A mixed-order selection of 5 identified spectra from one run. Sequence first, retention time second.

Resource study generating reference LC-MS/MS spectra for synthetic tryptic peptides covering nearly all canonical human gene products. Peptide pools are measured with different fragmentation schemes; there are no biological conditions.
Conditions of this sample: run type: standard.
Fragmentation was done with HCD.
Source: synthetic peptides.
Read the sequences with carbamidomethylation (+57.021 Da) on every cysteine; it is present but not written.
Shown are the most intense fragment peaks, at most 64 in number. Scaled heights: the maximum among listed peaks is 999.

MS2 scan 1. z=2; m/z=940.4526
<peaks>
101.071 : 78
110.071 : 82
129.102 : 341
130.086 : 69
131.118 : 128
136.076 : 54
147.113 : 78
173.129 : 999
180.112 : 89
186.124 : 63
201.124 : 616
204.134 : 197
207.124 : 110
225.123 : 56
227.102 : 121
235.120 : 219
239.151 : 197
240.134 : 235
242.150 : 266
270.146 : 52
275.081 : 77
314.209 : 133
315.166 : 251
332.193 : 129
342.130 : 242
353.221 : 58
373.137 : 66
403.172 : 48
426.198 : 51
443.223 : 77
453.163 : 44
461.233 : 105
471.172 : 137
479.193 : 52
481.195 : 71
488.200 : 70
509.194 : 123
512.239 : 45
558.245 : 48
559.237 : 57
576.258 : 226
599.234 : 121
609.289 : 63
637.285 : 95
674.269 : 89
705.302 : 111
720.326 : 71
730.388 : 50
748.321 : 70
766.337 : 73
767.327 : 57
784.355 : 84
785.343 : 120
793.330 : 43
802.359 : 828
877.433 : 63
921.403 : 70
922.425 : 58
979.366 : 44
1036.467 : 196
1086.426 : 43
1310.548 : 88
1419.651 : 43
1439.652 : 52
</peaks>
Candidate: SILQKCNPHPEDEQGK - 99%
Marked peaks:
147.113: y1
204.134: y2
332.193: y3
461.233: y4
576.258: y5
705.302: y6
802.359: y7
1036.467: y9
1310.548: y11
201.124: b2
314.209: b3
730.388: b6
1419.651: b12
129.102: y1-H2O
130.086: y1-NH3
186.124: y2-H2O
315.166: y3-NH3
443.223: y4-H2O
558.245: y5-H2O
559.237: y5-NH3
784.355: y7-H2O
785.343: y7-NH3
921.403: y8-H2O
766.337: b13-NH3 2+
173.129: a2
207.124: int PH-CO
227.102: int PE
235.120: int PH
242.150: int LQ
275.081: int CN
342.130: int PED
373.137: int DEQ
471.172: int PEDE
509.194: int CNPH
599.234: int PEDEQ
101.071: Q immonium
110.071: H immonium
tR = 17.0 min

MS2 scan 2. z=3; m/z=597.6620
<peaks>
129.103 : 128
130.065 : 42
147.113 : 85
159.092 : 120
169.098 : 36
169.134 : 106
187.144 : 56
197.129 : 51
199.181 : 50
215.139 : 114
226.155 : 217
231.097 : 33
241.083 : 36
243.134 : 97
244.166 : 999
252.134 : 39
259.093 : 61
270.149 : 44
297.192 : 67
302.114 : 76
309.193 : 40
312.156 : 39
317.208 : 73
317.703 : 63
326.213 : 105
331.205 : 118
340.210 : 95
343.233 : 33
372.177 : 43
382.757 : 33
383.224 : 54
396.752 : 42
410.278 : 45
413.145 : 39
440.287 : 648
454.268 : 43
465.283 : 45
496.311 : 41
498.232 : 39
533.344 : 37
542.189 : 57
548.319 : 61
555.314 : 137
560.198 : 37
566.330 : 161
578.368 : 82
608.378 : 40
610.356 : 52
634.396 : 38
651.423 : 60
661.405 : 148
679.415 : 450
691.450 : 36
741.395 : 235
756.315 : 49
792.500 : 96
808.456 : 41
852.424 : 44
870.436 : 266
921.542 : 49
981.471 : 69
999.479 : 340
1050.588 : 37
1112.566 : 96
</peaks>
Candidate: PKAPATLLEEWDPVPK - 99%
Marked peaks:
147.113: y1
244.166: y2
343.233: y3
440.287: y4
555.314: y5
741.395: y6
870.436: y7
999.479: y8
1112.566: y9
226.155: b2
297.192: b3
465.283: b5
566.330: b6
679.415: b7
340.210: b7 2+
792.500: b8
396.752: b8 2+
921.542: b9
1050.588: b10
129.103: y1-H2O
852.424: y7-H2O
981.471: y8-H2O
548.319: b6-H2O
661.405: b7-H2O
331.205: b7-H2O 2+
651.423: a7
169.098: int AP
169.134: int PV-CO
187.144: int TL-CO
197.129: int PV
215.139: int TL
231.097: int EE-CO
241.083: int EE-H2O
243.134: int LE
259.093: int EE
302.114: int WD
312.156: int DPV
372.177: int LEE
496.311: int PATLL
498.232: int WDPV
560.198: int EEWD
159.092: W immonium
tR = 45.9 min

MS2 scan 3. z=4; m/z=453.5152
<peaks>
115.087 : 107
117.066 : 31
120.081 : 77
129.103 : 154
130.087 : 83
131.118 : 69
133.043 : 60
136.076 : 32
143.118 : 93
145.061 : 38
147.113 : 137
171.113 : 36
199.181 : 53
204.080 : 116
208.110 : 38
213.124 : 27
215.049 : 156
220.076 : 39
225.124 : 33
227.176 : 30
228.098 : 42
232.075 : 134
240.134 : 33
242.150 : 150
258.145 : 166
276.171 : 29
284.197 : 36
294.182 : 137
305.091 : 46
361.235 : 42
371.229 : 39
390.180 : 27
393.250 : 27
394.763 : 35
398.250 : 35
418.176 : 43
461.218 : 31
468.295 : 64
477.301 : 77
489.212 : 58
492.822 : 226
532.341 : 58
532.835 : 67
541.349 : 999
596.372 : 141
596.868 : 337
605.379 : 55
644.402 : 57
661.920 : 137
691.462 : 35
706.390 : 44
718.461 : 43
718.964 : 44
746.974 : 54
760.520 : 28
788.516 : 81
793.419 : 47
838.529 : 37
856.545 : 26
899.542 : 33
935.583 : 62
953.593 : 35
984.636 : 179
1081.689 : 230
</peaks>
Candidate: ACSGLLQPPKRPIVFK - 99%
Marked peaks:
147.113: y1
294.182: y2
393.250: y3
984.636: y8
492.822: y8 2+
1081.689: y9
541.349: y9 2+
361.235: y9 3+
605.379: y10 2+
661.920: y11 2+
718.461: y12 2+
746.974: y13 2+
232.075: b2
489.212: b5
129.103: y1-H2O
130.087: y1-NH3
276.171: y2-H2O
532.835: y9-NH3 2+
596.868: y10-NH3 2+
204.080: a2
461.218: a5
117.066: int SG-CO
143.118: int GL-CO
145.061: int SG
171.113: int GL
199.181: int LL-CO
227.176: int LL
240.134: int SGL-H2O
242.150: int LQ
258.145: int SGL
284.197: int GLL
305.091: int CSG
371.229: int SGLL
418.176: int CSGL
691.462: int PKRPIV
120.081: F immonium
133.043: C(cam) immonium
718.964: y12 2+ 13C
tR = 33.7 min

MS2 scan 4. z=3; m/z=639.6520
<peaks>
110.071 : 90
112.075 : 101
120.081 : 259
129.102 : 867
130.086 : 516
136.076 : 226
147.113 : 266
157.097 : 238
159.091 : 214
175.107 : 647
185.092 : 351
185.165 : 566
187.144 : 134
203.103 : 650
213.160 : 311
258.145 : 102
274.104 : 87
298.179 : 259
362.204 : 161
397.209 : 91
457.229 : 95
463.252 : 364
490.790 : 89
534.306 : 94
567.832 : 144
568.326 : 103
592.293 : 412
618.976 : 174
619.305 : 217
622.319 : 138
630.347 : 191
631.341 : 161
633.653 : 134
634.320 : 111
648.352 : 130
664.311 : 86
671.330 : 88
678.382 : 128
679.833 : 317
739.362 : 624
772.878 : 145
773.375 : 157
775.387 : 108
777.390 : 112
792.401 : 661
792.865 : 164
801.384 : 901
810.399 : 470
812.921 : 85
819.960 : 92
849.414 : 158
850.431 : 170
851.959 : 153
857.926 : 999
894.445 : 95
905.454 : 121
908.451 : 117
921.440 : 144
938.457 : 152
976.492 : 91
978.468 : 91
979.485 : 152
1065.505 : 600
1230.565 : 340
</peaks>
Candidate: TTLGWKYEQAFETSQK - 99%
Marked peaks:
147.113: y1
362.204: y3
463.252: y4
592.293: y5
739.362: y6
810.399: y7
938.457: y8
1230.565: y10
679.833: y11 2+
772.878: y12 2+
801.384: y13 2+
857.926: y14 2+
908.451: y15 2+
203.103: b2
979.485: b8
129.102: y1-H2O
130.086: y1-NH3
258.145: y2-NH3
921.440: y8-NH3
792.865: y13-NH3 2+
849.414: y14-NH3 2+
185.092: b2-H2O
298.179: b3-H2O
175.107: a2
633.653: precursor-H2O 3+
120.081: F immonium
136.076: Y immonium
159.091: W immonium
773.375: y12 2+ 13C
tR = 35.5 min

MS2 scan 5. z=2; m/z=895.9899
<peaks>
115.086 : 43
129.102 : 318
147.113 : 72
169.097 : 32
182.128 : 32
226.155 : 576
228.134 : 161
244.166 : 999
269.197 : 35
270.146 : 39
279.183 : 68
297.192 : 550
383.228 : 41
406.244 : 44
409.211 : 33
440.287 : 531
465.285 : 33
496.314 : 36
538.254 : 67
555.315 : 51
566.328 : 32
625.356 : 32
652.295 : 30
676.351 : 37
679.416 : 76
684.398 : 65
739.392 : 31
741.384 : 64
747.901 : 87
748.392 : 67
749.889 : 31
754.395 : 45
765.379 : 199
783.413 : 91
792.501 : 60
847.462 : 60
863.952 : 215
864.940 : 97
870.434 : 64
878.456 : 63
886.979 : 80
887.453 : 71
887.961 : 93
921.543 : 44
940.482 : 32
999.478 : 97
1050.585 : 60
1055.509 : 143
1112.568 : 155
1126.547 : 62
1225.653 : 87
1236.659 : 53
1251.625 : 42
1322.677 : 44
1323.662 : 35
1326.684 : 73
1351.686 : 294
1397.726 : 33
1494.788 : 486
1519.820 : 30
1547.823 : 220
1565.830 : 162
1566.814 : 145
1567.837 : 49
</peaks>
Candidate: PKAPATLLEEWDPVPK - 99%
Marked peaks:
147.113: y1
244.166: y2
440.287: y4
555.315: y5
741.384: y6
870.434: y7
999.478: y8
1112.568: y9
1225.653: y10
1326.684: y11
1397.726: y12
1494.788: y13
747.901: y13 2+
1565.830: y14
783.413: y14 2+
847.462: y15 2+
226.155: b2
297.192: b3
465.285: b5
566.328: b6
679.416: b7
792.501: b8
921.543: b9
1050.585: b10
1236.659: b11
1351.686: b12
676.351: b12 2+
1547.823: b14
129.102: y1-H2O
739.392: y13-NH3 2+
279.183: b3-H2O
269.197: a3
1519.820: a14
886.979: precursor-H2O 2+
169.097: int AP
270.146: int PAT
383.228: int PATL
409.211: int DPVP
496.314: int PATLL
625.356: int PATLLE
tR = 45.9 min